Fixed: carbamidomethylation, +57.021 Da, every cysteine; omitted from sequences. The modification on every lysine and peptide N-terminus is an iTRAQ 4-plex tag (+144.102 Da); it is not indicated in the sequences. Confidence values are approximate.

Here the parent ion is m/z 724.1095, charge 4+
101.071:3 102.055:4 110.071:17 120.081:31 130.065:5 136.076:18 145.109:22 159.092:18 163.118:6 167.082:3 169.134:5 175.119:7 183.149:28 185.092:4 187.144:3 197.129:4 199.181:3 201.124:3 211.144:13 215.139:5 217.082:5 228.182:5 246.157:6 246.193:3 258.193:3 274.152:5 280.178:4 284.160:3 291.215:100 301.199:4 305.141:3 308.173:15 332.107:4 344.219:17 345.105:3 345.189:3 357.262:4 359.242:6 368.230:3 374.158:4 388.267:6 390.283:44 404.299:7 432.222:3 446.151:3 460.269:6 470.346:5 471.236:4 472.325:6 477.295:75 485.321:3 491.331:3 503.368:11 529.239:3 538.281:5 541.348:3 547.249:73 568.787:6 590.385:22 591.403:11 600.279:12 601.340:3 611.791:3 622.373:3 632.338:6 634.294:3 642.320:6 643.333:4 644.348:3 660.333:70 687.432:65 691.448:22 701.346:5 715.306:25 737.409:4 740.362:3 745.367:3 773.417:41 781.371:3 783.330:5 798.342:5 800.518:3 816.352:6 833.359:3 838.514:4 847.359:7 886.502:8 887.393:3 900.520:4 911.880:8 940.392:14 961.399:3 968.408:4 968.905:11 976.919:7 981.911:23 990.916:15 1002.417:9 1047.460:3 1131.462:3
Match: YYEDTADEYRDQEGTLLPLWK
Match confidence: 0.99
Not ruled out: n/a
Molecular formula: C126[13C]6H193N29[15N]2O42; Error: +1.0 ppm; Bonds covered: 18 of 20; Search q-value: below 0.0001; Protein: Dynein axonemal intermediate chain 1 (Dnai1, Q8C0M8); Protein's organism: Mus musculus; Neutral mass: 2892.409 Da; Order not shown by the fragments: Y9-D11
Peak annotations: {"y1": 291.22, "y2": 477.30, "y3": 590.39, "y4": 687.43, "y4++": 344.22, "y5": 800.52, "b1": 308.17, "b2": 471.24, "b3": 600.28, "b4": 715.31, "b5": 816.35, "b6": 887.39, "b7": 1002.42, "b8": 1131.46, "b11++": 783.33, "b12++": 847.36, "b13++": 911.88, "b14++": 940.39, "b15++": 990.92, "b16++": 1047.46, "y2-NH3": 460.27, "b5-H2O": 798.34, "b15-H2O++": 981.91, "a1": 280.18, "int. LP-CO": 183.15, "int. TL-CO": 187.14, "int. TL-H2O": 197.13, "int. LP": 211.14, "int. TL": 215.14, "int. DT": 217.08, "int. RDQE": 529.24, "immonium Q": 101.07, "immonium E": 102.06, "immonium Y": 136.08, "immonium W": 159.09, "cleaved tag": 145.11}

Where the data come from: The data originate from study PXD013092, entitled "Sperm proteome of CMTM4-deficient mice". The sample was taken from Mus musculus. Sample details: material: sperm; itraq mix: Cmtm4 knockout and wild type. Digestion of the proteins employed trypsin. Instrument: Q Exactive.